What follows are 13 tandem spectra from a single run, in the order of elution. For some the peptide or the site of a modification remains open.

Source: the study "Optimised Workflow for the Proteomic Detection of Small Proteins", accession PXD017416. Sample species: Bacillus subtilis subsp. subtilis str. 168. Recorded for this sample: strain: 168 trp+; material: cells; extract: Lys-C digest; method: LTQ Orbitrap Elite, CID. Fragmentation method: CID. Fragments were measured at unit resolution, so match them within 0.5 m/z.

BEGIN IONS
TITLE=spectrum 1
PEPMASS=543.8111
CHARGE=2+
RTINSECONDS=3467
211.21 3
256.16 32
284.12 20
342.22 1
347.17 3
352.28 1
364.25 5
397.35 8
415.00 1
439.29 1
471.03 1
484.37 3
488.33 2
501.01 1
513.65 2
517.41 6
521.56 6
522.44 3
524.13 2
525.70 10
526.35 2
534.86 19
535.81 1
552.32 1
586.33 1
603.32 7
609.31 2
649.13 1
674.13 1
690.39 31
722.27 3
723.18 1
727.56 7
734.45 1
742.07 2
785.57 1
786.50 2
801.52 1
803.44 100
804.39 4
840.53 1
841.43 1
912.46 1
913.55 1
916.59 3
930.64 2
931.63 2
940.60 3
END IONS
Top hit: [Carbamidomethyl]-IILSDQNVK [75%]; alternatively something else [25%]
Peak labels: [(256.16, "a(2)+"), (284.12, "b(2)+"), (397.35, "b(3)+"), (484.37, "b(4)+"), (534.86, "prec-H2O++"), (603.32, "y(5)+"), (690.39, "y(6)+"), (727.56, "b(6)+"), (786.50, "y(7)-NH3+"), (803.44, "y(7)+"), (804.39, "y(7)+ iso1"), (916.59, "y(8)+"), (940.60, "b(8)+")]

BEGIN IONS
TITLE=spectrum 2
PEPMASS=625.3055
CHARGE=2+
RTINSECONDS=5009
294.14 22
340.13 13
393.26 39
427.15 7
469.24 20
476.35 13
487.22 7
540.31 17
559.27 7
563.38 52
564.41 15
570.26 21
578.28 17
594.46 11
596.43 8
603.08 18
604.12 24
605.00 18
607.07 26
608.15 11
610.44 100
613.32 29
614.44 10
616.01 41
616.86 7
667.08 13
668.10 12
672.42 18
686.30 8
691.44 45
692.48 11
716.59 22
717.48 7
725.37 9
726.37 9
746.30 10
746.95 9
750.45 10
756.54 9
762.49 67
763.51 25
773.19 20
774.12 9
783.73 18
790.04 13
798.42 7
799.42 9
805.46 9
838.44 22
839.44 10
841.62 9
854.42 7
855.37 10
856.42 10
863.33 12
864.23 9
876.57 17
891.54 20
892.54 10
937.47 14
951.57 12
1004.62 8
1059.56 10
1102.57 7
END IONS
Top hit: [Carbamyl]-C[Carbamidomethyl]GIANLPYGGGK [25%]; alternatively something else [75%]
Peak labels: [(427.15, "b(4)-H2O+"), (559.27, "b(5)+"), (578.28, "y(6)+"), (616.01, "prec-H2O++"), (672.42, "b(6)+"), (691.44, "y(7)+"), (692.48, "y(7)+ iso1"), (805.46, "y(8)+"), (876.57, "y(9)+")]

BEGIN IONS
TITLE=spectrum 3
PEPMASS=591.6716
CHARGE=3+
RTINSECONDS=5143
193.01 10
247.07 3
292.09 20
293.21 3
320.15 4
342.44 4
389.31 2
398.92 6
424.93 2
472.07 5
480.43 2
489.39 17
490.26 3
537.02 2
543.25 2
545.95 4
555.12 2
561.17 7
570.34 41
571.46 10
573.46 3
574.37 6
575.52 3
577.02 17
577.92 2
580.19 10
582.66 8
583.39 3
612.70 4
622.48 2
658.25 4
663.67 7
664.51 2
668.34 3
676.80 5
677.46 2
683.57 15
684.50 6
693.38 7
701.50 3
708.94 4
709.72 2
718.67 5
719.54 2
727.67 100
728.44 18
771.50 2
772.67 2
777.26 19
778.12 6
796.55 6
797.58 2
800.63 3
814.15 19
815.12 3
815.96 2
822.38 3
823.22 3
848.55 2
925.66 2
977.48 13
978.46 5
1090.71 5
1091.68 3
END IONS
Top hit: [Carbamidomethyl]-YVTERAAELLGRPLK [70%]; alternatively something else [30%]
Peak labels: [(193.01, "a(1)+"), (292.09, "a(2)+"), (320.15, "b(2)+"), (398.92, "y(7)++"), (424.93, "b(7)++"), (489.39, "b(8)++"), (545.95, "b(9)++"), (570.34, "y(5)+"), (571.46, "y(5)+ iso1"), (683.57, "y(6)+"), (684.50, "y(6)+ iso1"), (708.94, "b(12)++"), (727.67, "y(13)++"), (777.26, "y(14)++ or b(6)+"), (796.55, "y(7)+"), (797.58, "y(7)+ iso1"), (814.15, "b(14)++"), (925.66, "y(8)+"), (977.48, "b(8)+"), (978.46, "b(8)+ iso1")]

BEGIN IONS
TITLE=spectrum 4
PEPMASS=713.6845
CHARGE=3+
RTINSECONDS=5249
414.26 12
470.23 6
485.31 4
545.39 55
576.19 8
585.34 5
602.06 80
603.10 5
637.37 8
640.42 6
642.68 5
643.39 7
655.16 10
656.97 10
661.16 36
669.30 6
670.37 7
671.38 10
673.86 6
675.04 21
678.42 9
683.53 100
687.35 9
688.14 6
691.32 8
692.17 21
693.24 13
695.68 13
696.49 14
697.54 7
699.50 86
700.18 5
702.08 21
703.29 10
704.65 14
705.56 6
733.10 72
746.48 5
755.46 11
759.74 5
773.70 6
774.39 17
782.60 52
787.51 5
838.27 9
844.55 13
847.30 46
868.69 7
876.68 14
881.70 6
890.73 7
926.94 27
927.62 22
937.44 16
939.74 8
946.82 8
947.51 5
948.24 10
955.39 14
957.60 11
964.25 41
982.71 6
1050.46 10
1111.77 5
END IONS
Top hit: [Carbamyl]-DQC[Carbamidomethyl]EVVYLPRTEGISTTK [80%]; alternatively something else [20%]
Peak labels: [(545.39, "y(10)++"), (576.19, "b(4)+"), (602.06, "y(11)++"), (661.16, "y(17)+++"), (683.53, "y(12)++"), (733.10, "y(13)++"), (774.39, "b(6)+"), (782.60, "y(14)++"), (847.30, "y(15)++"), (926.94, "y(16)++"), (937.44, "b(7)+"), (946.82, "b(16)++"), (1050.46, "b(8)+")]

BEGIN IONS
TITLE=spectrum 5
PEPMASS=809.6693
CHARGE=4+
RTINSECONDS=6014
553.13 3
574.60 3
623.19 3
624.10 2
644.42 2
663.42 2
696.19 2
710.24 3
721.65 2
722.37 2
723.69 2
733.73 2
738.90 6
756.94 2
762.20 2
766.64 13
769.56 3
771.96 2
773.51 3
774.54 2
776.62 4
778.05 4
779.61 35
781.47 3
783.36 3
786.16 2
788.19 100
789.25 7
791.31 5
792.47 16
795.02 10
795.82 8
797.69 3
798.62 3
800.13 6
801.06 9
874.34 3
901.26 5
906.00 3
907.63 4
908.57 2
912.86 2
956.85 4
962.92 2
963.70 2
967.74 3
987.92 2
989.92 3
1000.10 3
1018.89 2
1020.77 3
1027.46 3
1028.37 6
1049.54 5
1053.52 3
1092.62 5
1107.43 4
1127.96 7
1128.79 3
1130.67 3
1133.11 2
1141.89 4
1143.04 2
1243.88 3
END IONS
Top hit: unidentified

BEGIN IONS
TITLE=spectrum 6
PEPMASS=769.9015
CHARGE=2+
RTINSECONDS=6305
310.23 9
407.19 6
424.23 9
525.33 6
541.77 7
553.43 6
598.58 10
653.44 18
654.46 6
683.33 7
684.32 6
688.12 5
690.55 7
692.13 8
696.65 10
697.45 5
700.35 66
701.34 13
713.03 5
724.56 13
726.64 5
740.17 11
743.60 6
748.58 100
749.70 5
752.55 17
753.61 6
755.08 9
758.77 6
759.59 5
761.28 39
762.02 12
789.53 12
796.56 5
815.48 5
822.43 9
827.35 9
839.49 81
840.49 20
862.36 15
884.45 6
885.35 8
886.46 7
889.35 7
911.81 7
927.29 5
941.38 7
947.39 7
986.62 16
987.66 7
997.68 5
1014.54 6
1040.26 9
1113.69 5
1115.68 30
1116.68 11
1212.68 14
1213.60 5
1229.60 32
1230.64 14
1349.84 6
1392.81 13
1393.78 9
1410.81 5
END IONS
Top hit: [Carbamyl]-LLRVQADFENYK [80%]; alternatively something else [20%]
Peak labels: [(310.23, "y(2)+"), (407.19, "y(3)-NH3+"), (424.23, "y(3)+"), (525.33, "b(4)+"), (553.43, "y(4)+"), (653.44, "b(5)+"), (654.46, "b(5)+ iso1"), (692.13, "y(11)++"), (700.35, "y(5)+"), (701.34, "y(5)+ iso1"), (724.56, "b(6)+"), (761.28, "prec-H2O++"), (815.48, "y(6)+"), (822.43, "b(7)-NH3+"), (839.49, "b(7)+"), (840.49, "b(7)+ iso1"), (986.62, "b(8)+"), (987.66, "b(8)+ iso1"), (1014.54, "y(8)+"), (1113.69, "y(9)+"), (1115.68, "b(9)+"), (1116.68, "b(9)+ iso1"), (1212.68, "b(10)-NH3+"), (1213.60, "b(10)-NH3+ iso1"), (1229.60, "b(10)+"), (1230.64, "b(10)+ iso1"), (1392.81, "b(11)+"), (1393.78, "b(11)+ iso1")]

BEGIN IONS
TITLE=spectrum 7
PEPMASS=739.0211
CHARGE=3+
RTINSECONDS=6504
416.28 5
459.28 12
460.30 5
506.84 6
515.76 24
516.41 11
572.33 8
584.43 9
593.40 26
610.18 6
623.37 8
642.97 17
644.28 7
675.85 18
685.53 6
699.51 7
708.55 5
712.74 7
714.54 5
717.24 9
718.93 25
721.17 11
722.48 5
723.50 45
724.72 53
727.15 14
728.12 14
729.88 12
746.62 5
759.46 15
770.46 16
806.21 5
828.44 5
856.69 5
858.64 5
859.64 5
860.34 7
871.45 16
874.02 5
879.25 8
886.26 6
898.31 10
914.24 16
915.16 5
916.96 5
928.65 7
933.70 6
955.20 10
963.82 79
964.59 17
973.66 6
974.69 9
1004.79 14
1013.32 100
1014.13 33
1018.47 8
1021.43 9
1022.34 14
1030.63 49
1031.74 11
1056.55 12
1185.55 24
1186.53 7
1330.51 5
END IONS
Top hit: [Carbamyl]-MREYFTGQEPSSPSMALLK [80%]; alternatively something else [20%]
Peak labels: [(460.30, "b(3)+"), (506.84, "y(10)-H2O++"), (515.76, "y(10)++"), (584.43, "b(9)-H2O++"), (593.40, "b(9)++"), (623.37, "b(4)+"), (685.53, "b(11)++"), (714.54, "y(14)-H2O++"), (723.50, "y(14)++"), (759.46, "y(7)+"), (770.46, "b(5)+"), (828.44, "y(8)-H2O+"), (871.45, "b(6)+"), (933.70, "y(9)+"), (1021.43, "y(18)++"), (1030.63, "y(10)+"), (1031.74, "y(10)+ iso1"), (1056.55, "b(8)+"), (1185.55, "b(9)+"), (1186.53, "b(9)+ iso1")]

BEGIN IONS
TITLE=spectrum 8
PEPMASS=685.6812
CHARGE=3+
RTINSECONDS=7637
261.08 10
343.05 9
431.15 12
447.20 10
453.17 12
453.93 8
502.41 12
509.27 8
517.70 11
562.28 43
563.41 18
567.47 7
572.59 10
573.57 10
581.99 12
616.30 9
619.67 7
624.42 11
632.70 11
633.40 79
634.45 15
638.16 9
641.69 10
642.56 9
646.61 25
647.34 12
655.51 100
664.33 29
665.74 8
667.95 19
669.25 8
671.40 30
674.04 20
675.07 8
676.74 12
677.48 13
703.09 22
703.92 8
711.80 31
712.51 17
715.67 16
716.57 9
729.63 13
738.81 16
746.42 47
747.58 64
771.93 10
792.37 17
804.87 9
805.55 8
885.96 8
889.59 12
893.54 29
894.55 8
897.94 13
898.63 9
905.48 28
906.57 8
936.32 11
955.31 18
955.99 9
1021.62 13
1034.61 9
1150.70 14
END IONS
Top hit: HPLTDK[Carbamyl]GIEQFLADWNK [65%]; alternatively [Carbamyl]-HPLTDKGIEQFLADWNK [20%]
The doubt is over which residue is modified.
Peak labels, taking the likeliest candidate: [(261.08, "y(2)+"), (447.20, "y(3)+"), (562.28, "y(4)+"), (563.41, "y(4)+ iso1"), (581.99, "b(10)++"), (616.30, "y(5)-NH3+"), (632.70, "y(10)++"), (633.40, "y(5)+"), (634.45, "y(5)+ iso1"), (655.51, "b(11)++"), (703.09, "b(12)-H2O++"), (711.80, "b(12)++"), (746.42, "y(6)+"), (747.58, "b(13)++"), (792.37, "b(7)+"), (804.87, "b(14)++"), (893.54, "y(7)+"), (894.55, "y(7)+ iso1"), (897.94, "b(15)++"), (905.48, "b(8)+"), (906.57, "b(8)+ iso1"), (955.31, "b(16)++"), (1021.62, "y(8)+"), (1034.61, "b(9)+"), (1150.70, "y(9)+")]

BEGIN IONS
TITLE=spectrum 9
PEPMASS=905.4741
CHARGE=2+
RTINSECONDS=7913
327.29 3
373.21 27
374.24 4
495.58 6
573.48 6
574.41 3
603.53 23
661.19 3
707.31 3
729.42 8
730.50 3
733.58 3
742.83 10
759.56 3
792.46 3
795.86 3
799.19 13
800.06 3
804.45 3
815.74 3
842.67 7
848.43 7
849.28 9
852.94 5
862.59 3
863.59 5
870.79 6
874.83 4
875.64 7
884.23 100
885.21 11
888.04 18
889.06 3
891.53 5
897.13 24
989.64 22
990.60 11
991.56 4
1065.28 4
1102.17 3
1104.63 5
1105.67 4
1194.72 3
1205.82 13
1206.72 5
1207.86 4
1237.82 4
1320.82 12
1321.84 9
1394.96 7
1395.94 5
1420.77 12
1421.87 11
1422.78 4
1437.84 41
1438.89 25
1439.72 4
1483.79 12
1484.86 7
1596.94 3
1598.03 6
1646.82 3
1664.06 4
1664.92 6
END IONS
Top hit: [Carbamyl]-AVLYDTDFLRSLPEK [90%]
Molecular formula: C82H128N20O26
Error: +1.5 ppm
Bond coverage: 11 of 14
Residues the ladder does not order: A1-V2, S11-L12, P13-E14
Peak labels: [(327.29, "b(3)+"), (373.21, "y(3)+"), (374.24, "y(3)+ iso1"), (495.58, "y(8)++"), (573.48, "y(5)+"), (574.41, "y(5)+ iso1"), (603.53, "y(10)++"), (661.19, "y(11)++"), (729.42, "y(6)+"), (730.50, "y(6)+ iso1"), (742.83, "y(12)++"), (799.19, "y(13)++"), (842.67, "y(7)+"), (989.64, "y(8)+"), (990.60, "y(8)+ iso1"), (1104.63, "y(9)+"), (1105.67, "y(9)+ iso1"), (1205.82, "y(10)+"), (1206.72, "y(10)+ iso1"), (1237.82, "b(10)+"), (1320.82, "y(11)+"), (1321.84, "y(11)+ iso1"), (1420.77, "b(12)-NH3+"), (1421.87, "b(12)-NH3+ iso1"), (1437.84, "b(12)+"), (1438.89, "b(12)+ iso1"), (1483.79, "y(12)+"), (1484.86, "y(12)+ iso1"), (1596.94, "y(13)+"), (1646.82, "b(14)-NH3+"), (1664.06, "b(14)+")]

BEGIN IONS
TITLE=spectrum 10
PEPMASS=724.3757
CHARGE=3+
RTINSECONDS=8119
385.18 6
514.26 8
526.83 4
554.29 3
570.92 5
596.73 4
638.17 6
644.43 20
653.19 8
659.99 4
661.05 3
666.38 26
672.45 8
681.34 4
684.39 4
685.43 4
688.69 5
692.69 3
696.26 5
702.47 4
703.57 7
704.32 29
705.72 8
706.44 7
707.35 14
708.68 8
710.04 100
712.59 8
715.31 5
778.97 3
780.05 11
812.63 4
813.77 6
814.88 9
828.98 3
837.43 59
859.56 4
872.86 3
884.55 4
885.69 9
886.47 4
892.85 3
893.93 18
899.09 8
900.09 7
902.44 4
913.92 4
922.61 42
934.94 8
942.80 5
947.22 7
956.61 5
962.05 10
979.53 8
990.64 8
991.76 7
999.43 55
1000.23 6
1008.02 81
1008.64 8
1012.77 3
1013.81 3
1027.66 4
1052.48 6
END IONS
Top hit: [Carbamyl]-IGNGLDDGVFLGPVIREDNK [85%]; alternatively something else [15%]
Molecular formula: C94H151N27O32
Error: +1.6 ppm
Bond coverage: 9 of 19
Residues the ladder does not order: D7-V9, G12-K20
Peak labels: [(385.18, "b(4)+"), (570.92, "y(10)++"), (644.43, "y(11)++"), (672.45, "y(19)+++"), (780.05, "y(14)++"), (837.43, "y(15)++"), (884.55, "b(9)+"), (893.93, "y(16)++"), (922.61, "y(17)++"), (979.53, "y(18)++"), (1008.02, "y(19)++"), (1027.66, "y(9)+")]

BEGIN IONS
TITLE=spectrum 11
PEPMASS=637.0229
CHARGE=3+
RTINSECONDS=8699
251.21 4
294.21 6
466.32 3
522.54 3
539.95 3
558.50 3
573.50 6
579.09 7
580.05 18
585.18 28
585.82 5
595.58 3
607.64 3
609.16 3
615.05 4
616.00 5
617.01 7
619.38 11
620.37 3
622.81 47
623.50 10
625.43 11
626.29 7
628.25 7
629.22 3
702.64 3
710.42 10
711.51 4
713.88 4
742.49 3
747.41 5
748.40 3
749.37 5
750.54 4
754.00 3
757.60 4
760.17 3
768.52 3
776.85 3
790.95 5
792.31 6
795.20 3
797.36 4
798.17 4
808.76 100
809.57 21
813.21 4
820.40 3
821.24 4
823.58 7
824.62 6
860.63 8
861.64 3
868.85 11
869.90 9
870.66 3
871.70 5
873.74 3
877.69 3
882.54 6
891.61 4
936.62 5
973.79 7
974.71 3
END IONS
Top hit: [Carbamyl]-IHPDQLLLLIDEYRK [85%]; alternatively something else [15%]
Molecular formula: C87H141N23O25
Error: -0.0 ppm
Bond coverage: 10 of 14
Residues the ladder does not order: Q5-L6, D11-E12, Y13-K15
Peak labels: [(294.21, "b(2)+"), (466.32, "y(3)+"), (585.18, "y(14)+++"), (702.64, "y(11)++"), (710.42, "y(5)+"), (711.51, "y(5)+ iso1"), (747.41, "b(6)+"), (748.40, "b(6)+ iso1"), (760.17, "y(12)++"), (808.76, "y(13)++"), (823.58, "y(6)+"), (860.63, "b(7)+"), (861.64, "b(7)+ iso1"), (936.62, "y(7)+"), (973.79, "b(8)+"), (974.71, "b(8)+ iso1")]

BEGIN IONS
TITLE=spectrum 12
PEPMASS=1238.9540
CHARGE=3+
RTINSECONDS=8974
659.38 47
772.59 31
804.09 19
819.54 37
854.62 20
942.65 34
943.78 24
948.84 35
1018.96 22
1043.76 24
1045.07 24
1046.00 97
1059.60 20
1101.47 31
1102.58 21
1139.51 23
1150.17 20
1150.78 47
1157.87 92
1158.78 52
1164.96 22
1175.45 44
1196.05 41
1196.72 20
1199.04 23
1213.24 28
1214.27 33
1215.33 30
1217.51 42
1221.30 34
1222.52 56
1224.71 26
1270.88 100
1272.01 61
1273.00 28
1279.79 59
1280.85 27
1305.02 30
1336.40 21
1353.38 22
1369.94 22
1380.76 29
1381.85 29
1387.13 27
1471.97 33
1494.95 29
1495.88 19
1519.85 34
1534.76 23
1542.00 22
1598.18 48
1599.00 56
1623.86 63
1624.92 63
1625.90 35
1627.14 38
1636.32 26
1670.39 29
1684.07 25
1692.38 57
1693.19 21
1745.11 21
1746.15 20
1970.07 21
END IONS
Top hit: EYGSRIIEAMETNEPFTFGGN[Deamidated]VLNTGLITNLPSK selected as M+1 [70%]; alternatively EYGSRIIEAMETN[Deamidated]EPFTFGGNVLNTGLITNLPSK selected as M+1 [15%]; alternatively EYGSRIIEAMETNEPFTFGGNVLN[Deamidated]TGLITNLPSK selected as M+1 [5%]
Peak labels, taking the likeliest candidate: [(659.38, "y(6)+"), (772.59, "y(7)+"), (819.54, "b(7)+"), (942.65, "y(9)+"), (943.78, "y(9)+ iso1"), (948.84, "b(8)+"), (1043.76, "y(10)+"), (1046.00, "y(20)++"), (1150.78, "b(10)+"), (1157.87, "y(11)+"), (1158.78, "y(11)+ iso1"), (1196.05, "y(33)+++"), (1222.52, "b(22)++"), (1270.88, "y(12)+"), (1272.01, "y(12)+ iso1"), (1279.79, "b(11)+"), (1280.85, "b(11)+ iso1"), (1336.40, "b(24)++"), (1369.94, "y(13)+"), (1380.76, "b(12)+"), (1381.85, "b(12)+ iso1"), (1387.13, "b(25)++"), (1471.97, "b(27)++"), (1494.95, "b(13)+"), (1495.88, "b(13)+ iso1"), (1542.00, "y(15)+"), (1599.00, "y(16)+"), (1623.86, "b(14)+"), (1624.92, "b(14)+ iso1"), (1627.14, "b(30)-H2O++"), (1692.38, "b(31)++")]

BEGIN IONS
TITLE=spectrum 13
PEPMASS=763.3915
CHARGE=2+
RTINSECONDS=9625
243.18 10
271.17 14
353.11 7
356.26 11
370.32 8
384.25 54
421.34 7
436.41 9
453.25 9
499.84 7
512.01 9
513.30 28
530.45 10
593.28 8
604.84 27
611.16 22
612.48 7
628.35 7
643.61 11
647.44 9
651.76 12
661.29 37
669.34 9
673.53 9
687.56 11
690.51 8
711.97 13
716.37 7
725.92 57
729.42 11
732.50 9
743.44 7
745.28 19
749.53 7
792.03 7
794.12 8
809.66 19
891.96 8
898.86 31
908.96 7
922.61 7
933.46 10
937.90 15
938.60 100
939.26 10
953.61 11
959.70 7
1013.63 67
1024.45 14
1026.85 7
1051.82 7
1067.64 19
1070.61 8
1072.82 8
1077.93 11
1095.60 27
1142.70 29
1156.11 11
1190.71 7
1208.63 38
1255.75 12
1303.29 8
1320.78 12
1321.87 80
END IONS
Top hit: [Carbamyl]-NLLEDPEQLLLEG [90%]
Molecular formula: C66H108N16O25
Error: +0.8 ppm
Bond coverage: 7 of 12
Residues the ladder does not order: N1-L2, P6-L9, E12-G13
Peak labels: [(243.18, "a(2)+"), (271.17, "b(2)+"), (356.26, "a(3)+"), (384.25, "b(3)+"), (513.30, "b(4)+"), (611.16, "b(5)-NH3+"), (628.35, "b(5)+"), (898.86, "y(8)+"), (1013.63, "y(9)+"), (1067.64, "a(9)+"), (1095.60, "b(9)+"), (1142.70, "y(10)+"), (1190.71, "b(10)-H2O+"), (1208.63, "b(10)+"), (1255.75, "y(11)+"), (1321.87, "b(11)+")]